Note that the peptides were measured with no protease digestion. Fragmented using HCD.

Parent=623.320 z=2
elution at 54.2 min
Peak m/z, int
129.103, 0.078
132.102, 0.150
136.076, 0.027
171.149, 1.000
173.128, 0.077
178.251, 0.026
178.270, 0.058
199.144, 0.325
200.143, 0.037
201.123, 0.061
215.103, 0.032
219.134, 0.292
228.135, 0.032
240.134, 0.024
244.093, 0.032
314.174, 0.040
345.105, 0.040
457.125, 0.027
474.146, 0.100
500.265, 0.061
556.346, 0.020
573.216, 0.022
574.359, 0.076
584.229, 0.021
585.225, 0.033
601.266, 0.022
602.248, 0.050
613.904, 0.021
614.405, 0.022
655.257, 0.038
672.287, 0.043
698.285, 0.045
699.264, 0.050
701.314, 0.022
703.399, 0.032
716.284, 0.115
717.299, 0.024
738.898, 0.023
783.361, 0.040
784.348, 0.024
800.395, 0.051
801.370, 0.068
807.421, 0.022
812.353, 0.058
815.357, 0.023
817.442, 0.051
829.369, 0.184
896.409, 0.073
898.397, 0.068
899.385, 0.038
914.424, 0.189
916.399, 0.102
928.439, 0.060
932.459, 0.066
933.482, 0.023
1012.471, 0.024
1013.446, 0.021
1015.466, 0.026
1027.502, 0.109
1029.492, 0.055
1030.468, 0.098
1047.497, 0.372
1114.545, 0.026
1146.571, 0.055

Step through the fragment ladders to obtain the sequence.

Neutral precursor mass: 1244.625 Da, from m/z 623.320 at charge 2+.

y ions, from the C-terminus, starting at water plus a proton (19.018):
y1 132.102: +113.084 = L/I
y2 219.134: +87.032 = S
y? 574.359: +355.225 = residues not identified by this step
y? 703.399: +129.040 = E
y? 817.442: +114.043 = N
y? 932.459: +115.017 = D
y? 1047.497: +115.038 = D
y? 1146.571: +99.074 = V
Last y -> MH+ (whole peptide): 99.06 = V

The b series goes from the N-terminus, and its starting value is a proton (1.007):
b2 199.144: +198.137 = tentatively V + V
b3 314.174: +115.030 = D
b? 672.287: +358.113 = residues not identified by this step
b? 914.424: +242.137 = tentatively E + L/I, or K + N, order unknown
b? 1027.502: +113.078 = L/I
b? 1114.545: +87.043 = S
Remaining mass between the last b ion and MH+ - H2O: 113.08 = L/I

The steps fix VVDDNE<242.137>LSL, where a mass stands for residues that they leave open. L is written for L/I.

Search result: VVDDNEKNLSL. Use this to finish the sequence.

- KN: calculated 242.138, observed 242.137
Its calculated mass is 1244.625 Da, and the precursor gives 1244.625.

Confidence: 0.99
Identified fragments: a2 (171.149), y9 (1047.497), b2 (199.144), y2 (219.134), b8 (914.424), y1 (132.102), b9 (1027.502), internal-DDNE (474.146), y9-NH3 (1030.468), y5 (574.359), b8-H2O (896.409), y8 (932.459), y2-H2O (201.123), y10 (1146.571), y9-H2O (1029.492), y7 (817.442), b6 (672.287), b7-NH3 (783.361), b3 (314.174), internal-DDN (345.105), b6-NH3 (655.257), internal-VD (215.103), y6 (703.399), internal-NE (244.093), internal-NL (228.135), b10 (1114.545), y5-H2O (556.346)